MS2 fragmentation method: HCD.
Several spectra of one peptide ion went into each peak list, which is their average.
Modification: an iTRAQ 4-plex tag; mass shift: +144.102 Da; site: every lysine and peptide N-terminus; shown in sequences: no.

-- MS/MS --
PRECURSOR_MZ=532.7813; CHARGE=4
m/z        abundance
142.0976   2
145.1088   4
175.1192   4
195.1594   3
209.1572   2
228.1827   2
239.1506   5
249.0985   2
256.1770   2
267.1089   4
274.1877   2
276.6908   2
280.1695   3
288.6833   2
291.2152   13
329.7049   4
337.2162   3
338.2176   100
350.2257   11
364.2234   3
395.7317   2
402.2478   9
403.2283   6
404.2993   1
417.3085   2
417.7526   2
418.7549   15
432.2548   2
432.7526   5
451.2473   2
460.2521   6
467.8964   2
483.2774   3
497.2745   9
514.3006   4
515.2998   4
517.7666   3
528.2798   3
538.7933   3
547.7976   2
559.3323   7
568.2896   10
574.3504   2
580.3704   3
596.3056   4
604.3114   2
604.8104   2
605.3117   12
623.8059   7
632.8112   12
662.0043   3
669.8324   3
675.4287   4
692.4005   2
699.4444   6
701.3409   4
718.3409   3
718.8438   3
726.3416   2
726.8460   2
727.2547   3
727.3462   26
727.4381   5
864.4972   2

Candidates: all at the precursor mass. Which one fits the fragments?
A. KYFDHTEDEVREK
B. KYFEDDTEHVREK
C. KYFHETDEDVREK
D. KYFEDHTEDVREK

C; KYFHETDEDVREK. Matches (b and y ions) = 14 for A, 12 for B, 23 for C and 16 for D.

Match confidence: 0.99
Marked peaks:
145.1088: intact tag
209.1572: b(1)++
228.1827: internal-VR-CO
249.0985: internal-HE-H2O
256.1770: internal-VR
267.1089: internal-HE
274.1877: y(1)-NH3+
280.1695: y(3)-NH3++
288.6833: y(3)++
291.2152: y(1)+
329.7049: y(4)-NH3++
338.2176: y(4)++
364.2234: b(3)++
395.7317: y(5)++
402.2478: y(2)-H2O+
403.2283: y(2)-NH3+
417.3085: b(1)+
432.7526: b(4)++
451.2473: y(6)-H2O++
460.2521: y(6)++
467.8964: y(10)+++
497.2745: b(5)++
517.7666: y(7)++
528.2798: parent-H2O++++
538.7933: b(6)-H2O++
547.7976: b(6)++
559.3323: y(3)-NH3+
568.2896: y(8)++
580.3704: b(2)+
596.3056: b(7)-H2O++
605.3117: b(7)++
623.8059: y(9)-H2O++
632.8112: y(9)++
669.8324: b(8)++
675.4287: y(4)+
699.4444: a(3)+
701.3409: y(10)++
718.3409: b(9)-H2O++
718.8438: b(9)-H2O++ isotope
727.3462: b(9)++
727.4381: b(3)+
864.4972: b(4)+